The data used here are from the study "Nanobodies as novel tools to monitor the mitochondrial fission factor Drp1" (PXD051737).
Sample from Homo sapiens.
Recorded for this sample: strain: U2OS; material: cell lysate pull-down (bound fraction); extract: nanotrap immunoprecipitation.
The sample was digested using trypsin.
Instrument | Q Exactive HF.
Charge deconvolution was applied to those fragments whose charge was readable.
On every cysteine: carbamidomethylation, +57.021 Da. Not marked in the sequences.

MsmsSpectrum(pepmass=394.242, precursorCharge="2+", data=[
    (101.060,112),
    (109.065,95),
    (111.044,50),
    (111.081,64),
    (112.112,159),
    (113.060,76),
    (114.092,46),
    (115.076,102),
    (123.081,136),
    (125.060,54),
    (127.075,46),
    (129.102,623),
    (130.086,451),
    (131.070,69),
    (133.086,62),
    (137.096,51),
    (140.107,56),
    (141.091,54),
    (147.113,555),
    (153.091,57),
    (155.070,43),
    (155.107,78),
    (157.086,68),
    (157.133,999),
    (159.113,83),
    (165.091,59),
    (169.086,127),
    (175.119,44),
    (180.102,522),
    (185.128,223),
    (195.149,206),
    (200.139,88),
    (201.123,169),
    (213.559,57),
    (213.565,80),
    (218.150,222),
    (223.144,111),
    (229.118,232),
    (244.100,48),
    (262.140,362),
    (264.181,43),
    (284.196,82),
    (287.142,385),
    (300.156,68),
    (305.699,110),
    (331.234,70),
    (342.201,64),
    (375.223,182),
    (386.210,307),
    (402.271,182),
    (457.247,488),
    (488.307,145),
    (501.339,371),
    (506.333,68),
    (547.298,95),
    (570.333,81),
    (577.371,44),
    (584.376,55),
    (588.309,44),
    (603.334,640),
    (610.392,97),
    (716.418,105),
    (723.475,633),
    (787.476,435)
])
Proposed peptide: [Delta:H(2)C(2)]-LM[Oxidation]VALAK (0.90)
Modified residues: an acetaldehyde adduct on the N-terminus and oxidation on M2
Intensity explained: 43%
Cleavages seen: 6 of 6
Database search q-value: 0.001
Neutral mass: 786.469 Da
Order not fixed by the main ion series: none
Assignments: a1 = 112.112; y1-H2O = 129.102; y1-NH3 = 130.086; b1 = 140.107; y1 = 147.113; y2-H2O = 200.139; y2-NH3 = 201.123; y2 = 218.150; b2-CH4SO = 223.144; internal VAL = 284.196; b2 = 287.142; y3 = 331.234; b3 = 386.210; y4 = 402.271; b4 = 457.247; y5 = 501.339; b5-CH4SO = 506.333; b5 = 570.333; b6-CH4SO = 577.371; y6-CH4SO = 584.376; precursor = 787.476